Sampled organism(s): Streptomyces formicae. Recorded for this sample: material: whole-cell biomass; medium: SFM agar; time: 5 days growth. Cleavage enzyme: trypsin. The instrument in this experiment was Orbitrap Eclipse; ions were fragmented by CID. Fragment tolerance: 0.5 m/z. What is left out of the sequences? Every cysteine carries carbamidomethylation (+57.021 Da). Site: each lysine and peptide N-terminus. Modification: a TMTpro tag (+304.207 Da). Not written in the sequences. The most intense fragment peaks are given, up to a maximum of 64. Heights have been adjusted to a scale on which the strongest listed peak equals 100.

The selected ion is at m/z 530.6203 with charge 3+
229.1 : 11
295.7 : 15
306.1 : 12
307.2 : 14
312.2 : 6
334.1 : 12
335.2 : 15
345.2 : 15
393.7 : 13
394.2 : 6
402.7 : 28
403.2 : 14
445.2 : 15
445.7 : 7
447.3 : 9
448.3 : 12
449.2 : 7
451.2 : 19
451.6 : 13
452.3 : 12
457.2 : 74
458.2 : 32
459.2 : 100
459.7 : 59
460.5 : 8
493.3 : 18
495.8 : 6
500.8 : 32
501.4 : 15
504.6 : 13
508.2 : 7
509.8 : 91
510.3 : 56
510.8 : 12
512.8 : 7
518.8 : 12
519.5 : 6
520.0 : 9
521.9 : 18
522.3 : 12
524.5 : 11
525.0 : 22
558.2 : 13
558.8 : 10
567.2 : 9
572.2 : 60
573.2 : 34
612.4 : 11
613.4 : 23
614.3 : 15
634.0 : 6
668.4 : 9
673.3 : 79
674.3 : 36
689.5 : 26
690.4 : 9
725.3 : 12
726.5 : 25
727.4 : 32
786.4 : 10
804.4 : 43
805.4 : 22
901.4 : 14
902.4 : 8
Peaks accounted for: 457.2 is y4 | 229.1 is y4(2+) | 572.2 is y5 +D | 673.3 is y6 +T | 393.7 is y7(2+) +I | 901.4 is y8 +D | 451.2 is y8(2+) | 500.8 is y9(2+) +V | 493.3 is b2 +TS | 689.5 is b4 +PV | 804.4 is b5 +D | 459.2 is b6(2+) +I | 509.8 is b7(2+) +T | 567.2 is b8(2+) +D | 786.4 is y7 or b5-18 | 674.3 is y6 13C | 690.4 is b4 13C | 805.4 is b5 13C | 902.4 is y8 13C
Best hit: TSPVDITDPANR (99%)
PTMs: only the fixed ones | Molecular formula: C61[13C]7H113N17[15N]2O24 | Theoretical neutral mass: 1588.8381 Da | Matched intensity: 49% | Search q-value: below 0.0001 | Protein's organism: Streptomyces formicae | Observed mass: 1588.839 Da | Residues whose order the peaks leave open: T1-S2, P9-R12